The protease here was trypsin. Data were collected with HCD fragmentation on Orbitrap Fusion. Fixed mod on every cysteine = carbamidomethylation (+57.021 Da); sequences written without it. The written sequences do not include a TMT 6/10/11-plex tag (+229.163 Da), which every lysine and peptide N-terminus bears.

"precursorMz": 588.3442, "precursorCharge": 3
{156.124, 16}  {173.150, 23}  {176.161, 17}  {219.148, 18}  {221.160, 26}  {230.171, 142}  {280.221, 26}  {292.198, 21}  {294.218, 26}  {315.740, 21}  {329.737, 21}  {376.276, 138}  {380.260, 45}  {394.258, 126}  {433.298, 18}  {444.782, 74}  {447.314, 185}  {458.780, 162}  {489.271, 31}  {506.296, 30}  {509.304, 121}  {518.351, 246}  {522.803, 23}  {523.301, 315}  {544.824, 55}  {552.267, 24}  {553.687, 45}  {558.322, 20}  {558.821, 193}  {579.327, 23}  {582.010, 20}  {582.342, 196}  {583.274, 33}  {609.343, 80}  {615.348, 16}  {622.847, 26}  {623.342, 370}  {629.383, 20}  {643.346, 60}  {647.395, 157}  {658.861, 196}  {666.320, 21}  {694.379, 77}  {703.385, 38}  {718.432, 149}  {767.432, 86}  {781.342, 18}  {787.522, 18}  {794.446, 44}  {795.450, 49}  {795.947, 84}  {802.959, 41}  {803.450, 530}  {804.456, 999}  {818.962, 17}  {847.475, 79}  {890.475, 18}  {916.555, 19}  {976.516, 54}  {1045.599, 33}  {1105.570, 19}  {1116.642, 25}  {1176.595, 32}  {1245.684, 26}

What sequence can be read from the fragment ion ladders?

With a charge of 3+, the precursor at m/z 588.3442 amounts to 1762.011 Da as a neutral molecule.

The y ions, taken from the C-terminus, build up from water plus a proton (19.018):
y1 376.276: +357.258 = K(+229.16)
y2 447.314: +71.038 = A
y3 518.351: +71.037 = A
y4 647.395: +129.044 = E
y5 718.432: +71.037 = A
y6 847.475: +129.043 = E
y7 976.516: +129.041 = E
y8 1105.570: +129.054 = E
y9 1176.595: +71.025 = A
How far from the last y ion to MH+? 586.42 = K(+229.16) with the terminal +229.16

b series read N-terminus first; origin at a proton (1.007):
b 916.555: +915.548 = a gap, not read here
b 1045.599: +129.044 = E
b 1116.642: +71.043 = A
b 1245.684: +129.042 = E
Subtracting water and the last b ion from MH+: 499.32 = a gap, not read here

We match the spectrum to KAEEEAEAAK, calculated mass 1762.008 Da.

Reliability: almost certain, 99%
Peak annotations:
230.171 intact tag
294.218 b1^2
329.737 b2^2
376.276 y1
394.258 b3^2
447.314 y2
458.780 b4^2
518.351 y3
523.301 b5^2
558.821 b6^2
582.342 precursor-18^3
623.342 b7^2
629.383 y4-18
647.395 y4
658.861 b8^2
694.379 b9^2
718.432 y5
847.475 y6
916.555 b4
976.516 y7
1045.599 b5
1105.570 y8
1116.642 b6
1176.595 y9
1245.684 b7